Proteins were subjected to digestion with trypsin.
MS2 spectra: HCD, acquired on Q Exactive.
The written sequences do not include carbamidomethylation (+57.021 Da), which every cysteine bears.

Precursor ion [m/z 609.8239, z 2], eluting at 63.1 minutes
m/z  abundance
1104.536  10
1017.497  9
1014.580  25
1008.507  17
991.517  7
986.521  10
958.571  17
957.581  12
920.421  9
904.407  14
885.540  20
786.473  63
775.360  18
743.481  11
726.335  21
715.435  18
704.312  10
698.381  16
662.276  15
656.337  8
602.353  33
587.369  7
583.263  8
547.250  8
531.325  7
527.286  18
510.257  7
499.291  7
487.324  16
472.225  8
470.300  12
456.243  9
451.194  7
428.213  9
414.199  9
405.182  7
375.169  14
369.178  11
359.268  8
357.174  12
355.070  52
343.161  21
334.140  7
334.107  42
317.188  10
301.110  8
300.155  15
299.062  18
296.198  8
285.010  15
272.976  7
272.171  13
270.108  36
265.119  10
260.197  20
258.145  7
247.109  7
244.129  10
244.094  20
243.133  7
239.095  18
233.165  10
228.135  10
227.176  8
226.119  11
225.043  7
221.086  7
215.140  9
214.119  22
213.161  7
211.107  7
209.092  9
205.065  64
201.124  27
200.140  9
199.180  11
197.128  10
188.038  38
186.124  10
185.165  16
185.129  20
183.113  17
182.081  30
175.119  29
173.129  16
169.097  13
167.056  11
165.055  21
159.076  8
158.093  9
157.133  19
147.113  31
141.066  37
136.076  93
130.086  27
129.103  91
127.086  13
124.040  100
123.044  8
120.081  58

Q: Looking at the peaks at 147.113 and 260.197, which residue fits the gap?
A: Subtraction gives 113.084, which matches the residue mass of leucine or isoleucine (L/I) (113.084).

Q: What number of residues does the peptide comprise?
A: Its length is 11 residues.

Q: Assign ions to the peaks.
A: 147.113: y1 | 260.197: y2 | 359.268: y3 | 487.324: y4 | 602.353: y5 | 715.435: y6 | 786.473: y7 | 885.540: y8 | 1014.580: y9 | 205.065: b2 | 334.107: b3 | 129.103: y1-18 | 130.086: y1-17 | 470.300: y4-17 | 141.066: b2-64 | 270.108: b3-64 | 369.178: b4-64 | 300.155: int EVA | 343.161: int DQV | 357.174: int IDQ | 428.213: int AIDQ | 456.243: int IDQV

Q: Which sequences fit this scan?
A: GM(+15.99)EVAIDQVLK, probability 99%